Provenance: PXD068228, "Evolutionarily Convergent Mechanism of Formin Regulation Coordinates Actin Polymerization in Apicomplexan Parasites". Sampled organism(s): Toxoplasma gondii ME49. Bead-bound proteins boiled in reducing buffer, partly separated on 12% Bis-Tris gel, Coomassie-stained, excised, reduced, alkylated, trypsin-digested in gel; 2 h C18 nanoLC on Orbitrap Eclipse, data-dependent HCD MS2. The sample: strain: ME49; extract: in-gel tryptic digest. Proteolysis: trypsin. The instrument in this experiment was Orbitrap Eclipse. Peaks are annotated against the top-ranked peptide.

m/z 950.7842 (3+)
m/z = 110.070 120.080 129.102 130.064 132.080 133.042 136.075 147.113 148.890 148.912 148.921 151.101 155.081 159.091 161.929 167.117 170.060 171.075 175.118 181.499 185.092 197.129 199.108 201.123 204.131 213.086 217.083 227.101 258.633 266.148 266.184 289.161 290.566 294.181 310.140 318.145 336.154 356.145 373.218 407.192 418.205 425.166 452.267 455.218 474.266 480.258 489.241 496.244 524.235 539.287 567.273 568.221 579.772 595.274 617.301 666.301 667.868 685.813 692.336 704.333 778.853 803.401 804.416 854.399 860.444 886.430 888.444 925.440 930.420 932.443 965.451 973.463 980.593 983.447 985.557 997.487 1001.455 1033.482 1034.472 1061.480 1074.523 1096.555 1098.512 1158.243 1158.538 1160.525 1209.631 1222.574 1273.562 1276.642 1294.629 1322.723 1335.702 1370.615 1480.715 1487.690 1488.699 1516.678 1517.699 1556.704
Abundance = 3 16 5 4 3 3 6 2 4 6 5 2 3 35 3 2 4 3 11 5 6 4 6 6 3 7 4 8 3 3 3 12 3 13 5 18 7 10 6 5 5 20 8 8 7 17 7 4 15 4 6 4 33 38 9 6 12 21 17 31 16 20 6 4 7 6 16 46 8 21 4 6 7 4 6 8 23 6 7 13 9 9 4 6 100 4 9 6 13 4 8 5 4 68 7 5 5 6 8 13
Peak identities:
120.08: Imm-F
159.09: Imm-W
171.08: b2-H2O
175.12: y1
185.09: int. PD-CO
197.13: int. PV
199.11: int. PE-CO
213.09: int. PD
227.10: int. PE
266.15: int. APP
289.16: y3
294.18: int. PPV
310.14: int. PPD
318.15: b3-H2O
336.15: b3
356.15: int. PEE
407.19: b4
418.21: y4
425.17: int. PPDD
480.26: int. PPVW
489.24: y5
524.24: int. PPDDV
568.22: int. PDPEE
579.77: y11^2+
595.27: int. PPDDVA
617.30: y6
685.81: y13^2+
692.34: int. PPVWPD
704.33: y7
778.85: y14^2+
803.40: y8
925.44: y17^2+
930.42: b9
932.44: y9
973.46: a10
983.45: b10-H2O
1001.46: b10
1061.48: y10
1098.51: b11
1158.54: y11
1222.57: y23^2+
1273.56: y12
1294.63: b13
1370.62: y13
1480.72: b14
1556.70: y14
Peptide candidates: {"STFAPPDDVAPPVWPDPEEVSQAEGGR": "99%"}
Formula: C126H184N32O44
Precursor error: +5.7 ppm
Explained intensity: 72%
Bond coverage: 18 of 26
Taxon: Toxoplasma gondii